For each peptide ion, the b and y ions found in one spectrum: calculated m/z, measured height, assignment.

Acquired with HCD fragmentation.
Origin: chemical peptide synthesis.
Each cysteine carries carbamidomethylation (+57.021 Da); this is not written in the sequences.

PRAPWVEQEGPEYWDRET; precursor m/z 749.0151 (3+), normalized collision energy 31
120.066	27	y1
254.161	20	b2
304.669	9	b5²⁺
325.198	19	b3
354.203	16	b6²⁺
405.209	29	y3
418.724	24	b7²⁺
482.754	30	b8²⁺
520.236	54	y4
547.275	16	b9²⁺
548.241	69	y8²⁺
575.786	21	b10²⁺
576.751	21	y9²⁺
608.330	87	b5
624.312	5	b11²⁺
688.833	11	b12²⁺
706.315	91	y5
707.399	88	b6
770.365	6	b13²⁺
836.441	77	b7
869.379	81	y6
964.500	33	b8
998.421	27	y7
1093.542	50	b9
1095.474	78	y8
1150.564	45	b10
1152.496	100	y9
1281.538	36	y10
1409.597	10	y11
1538.639	7	y12

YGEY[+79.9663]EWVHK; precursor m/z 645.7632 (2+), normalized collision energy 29
147.113	36	y1
221.092	26	b2
284.172	55	y2
350.135	18	b3
383.240	12	y3
471.199	11	y6²⁺
535.721	26	y7²⁺
564.232	100	y8²⁺
569.319	22	y4
572.710	5	b8²⁺
593.164	11	b4
698.362	20	y5
722.207	10	b5
908.286	13	b6
941.392	43	y6
1007.355	15	b7
1070.434	27	y7
1127.456	79	y8
1144.414	15	b8

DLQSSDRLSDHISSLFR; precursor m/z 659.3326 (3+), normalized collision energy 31
175.119	10	y1
229.118	17	b2
322.187	3	y2
357.177	9	b3
430.243	16	y7²⁺
435.271	1	y3
487.756	1	y8²⁺
522.303	10	y4
531.272	1	y9²⁺
587.814	1	y10²⁺
609.336	99	y5
627.789	41	b11²⁺
665.865	14	y11²⁺
684.331	8	b12²⁺
722.420	37	y6
727.847	4	b13²⁺
766.894	21	y13²⁺
810.410	100	y14²⁺
859.478	15	y7
874.440	65	y15²⁺
901.439	1	b16²⁺
915.453	1	b8
974.505	1	y8
1002.485	5	b9
1061.537	1	y9
1117.512	33	b10
1254.571	6	b11

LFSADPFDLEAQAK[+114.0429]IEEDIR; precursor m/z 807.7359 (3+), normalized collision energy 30
175.119	17	y1
261.160	61	b2
288.203	32	y2
348.192	19	b3
403.230	13	y3
419.229	3	b4
508.772	4	y7²⁺
532.273	18	y4
534.256	14	b5
544.291	7	y8²⁺
608.320	3	y9²⁺
643.839	7	y10²⁺
661.315	48	y5
708.360	3	y11²⁺
764.902	8	y12²⁺
774.399	46	y6
822.415	7	y13²⁺
893.404	4	b8
895.950	4	y14²⁺
944.476	100	y15²⁺
945.468	40	b16²⁺
1001.989	15	y16²⁺
1006.488	3	b9
1016.537	30	y7
1037.508	8	y17²⁺
1081.024	28	y18²⁺
1087.574	41	y8
1154.558	5	y19²⁺
1215.633	24	y9
1286.670	27	y10
1415.713	18	y11
1528.797	6	y12
1643.823	3	y13

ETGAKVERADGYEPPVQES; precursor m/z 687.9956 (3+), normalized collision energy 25
106.050	8	y1
235.092	13	y2
363.151	11	y3
639.310	8	b12²⁺
656.325	18	y6
703.831	100	b13²⁺
752.357	48	b14²⁺
800.884	12	b15²⁺
850.418	97	b16²⁺
914.447	46	b17²⁺
978.969	3	b18²⁺
1114.549	3	b11

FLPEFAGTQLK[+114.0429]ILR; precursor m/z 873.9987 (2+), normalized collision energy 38
175.119	19	y1
261.160	8	b2
288.203	11	y2
401.287	14	y3
521.822	1	y8²⁺
557.341	1	y9²⁺
630.875	2	y10²⁺
643.425	18	y4
743.922	5	y12²⁺
756.509	21	y5
884.568	24	y6
985.615	25	y7
1042.637	100	y8
1113.674	78	y9
1260.742	68	y10
1389.785	22	y11
1486.838	34	y12